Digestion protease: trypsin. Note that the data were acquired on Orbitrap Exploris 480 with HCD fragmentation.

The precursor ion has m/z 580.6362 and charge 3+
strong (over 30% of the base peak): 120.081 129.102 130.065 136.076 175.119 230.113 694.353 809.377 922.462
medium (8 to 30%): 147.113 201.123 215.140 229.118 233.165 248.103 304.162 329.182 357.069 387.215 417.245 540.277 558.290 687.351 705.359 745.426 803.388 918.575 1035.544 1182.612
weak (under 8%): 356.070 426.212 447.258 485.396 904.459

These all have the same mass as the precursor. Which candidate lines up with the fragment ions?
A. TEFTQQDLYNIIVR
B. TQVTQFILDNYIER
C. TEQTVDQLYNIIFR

B fits best.

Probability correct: 0.99
Fragment matches: 175.119 -> y(1) +R, 304.162 -> y(2) +E, 417.245 -> y(3) +I, 694.353 -> y(5) +NY, 809.377 -> y(6) +D, 922.462 -> y(7) +L, 1035.544 -> y(8) +I, 1182.612 -> y(9) +F, 230.113 -> b(2) +TQ, 329.182 -> b(3) +V, 558.290 -> b(5) +TQ, 705.359 -> b(6) +F, 904.459 -> y(7)-H2O, 540.277 -> b(5)-H2O, 687.351 -> b(6)-H2O, 201.123 -> int. VT, 229.118 -> int. LD, 120.081 -> imm. F, 136.076 -> imm. Y